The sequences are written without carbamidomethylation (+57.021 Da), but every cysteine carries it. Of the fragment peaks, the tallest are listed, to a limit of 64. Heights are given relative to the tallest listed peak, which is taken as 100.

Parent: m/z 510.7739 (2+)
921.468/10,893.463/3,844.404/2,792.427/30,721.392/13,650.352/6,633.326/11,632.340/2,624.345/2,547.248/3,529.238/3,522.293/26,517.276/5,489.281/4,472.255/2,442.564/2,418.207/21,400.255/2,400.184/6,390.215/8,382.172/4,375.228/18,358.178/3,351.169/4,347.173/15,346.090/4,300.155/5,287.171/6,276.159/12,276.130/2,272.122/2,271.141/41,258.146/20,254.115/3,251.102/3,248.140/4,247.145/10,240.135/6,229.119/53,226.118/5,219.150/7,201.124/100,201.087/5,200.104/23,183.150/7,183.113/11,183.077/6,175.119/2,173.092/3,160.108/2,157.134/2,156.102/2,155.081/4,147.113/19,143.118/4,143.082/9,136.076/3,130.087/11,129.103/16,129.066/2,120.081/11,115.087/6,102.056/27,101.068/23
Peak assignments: 147.11 = y1+, 276.16 = y2+, 375.23 = y3+, 522.29 = y4+, 650.35 = y5+, 721.39 = y6+, 792.43 = y7+, 921.47 = y8+, 229.12 = b2+, 300.16 = b3+, 129.10 = y1-H2O+, 130.09 = y1-NH3+, 258.15 = y2-H2O+, 632.34 = y5-H2O+, 633.33 = y5-NH3+, 201.12 = a2+, 115.09 = internal AA-CO, 143.08 = internal AA, 173.09 = internal EA-CO, 183.08 = internal EA-H2O, 200.10 = internal AQ, 201.09 = internal EA, 219.15 = internal FV-CO, 247.15 = internal FV, 271.14 = internal AAQ, 347.17 = internal AQF, 400.18 = internal EAAQ, 418.21 = internal AAQF, 102.06 = imm(E), 120.08 = imm(F)
Ranking:
1) VEAAQFVEK - 99%
Calculated monoisotopic mass: 1019.5288 Da | Cleavages seen: 8 of 8

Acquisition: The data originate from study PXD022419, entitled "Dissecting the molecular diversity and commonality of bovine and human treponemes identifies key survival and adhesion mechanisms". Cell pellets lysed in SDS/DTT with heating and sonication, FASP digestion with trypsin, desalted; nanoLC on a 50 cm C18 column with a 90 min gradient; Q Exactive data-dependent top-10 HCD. Conditions of this sample: material: cell pellet. Protease: trypsin. For these measurements the instrument was Q Exactive.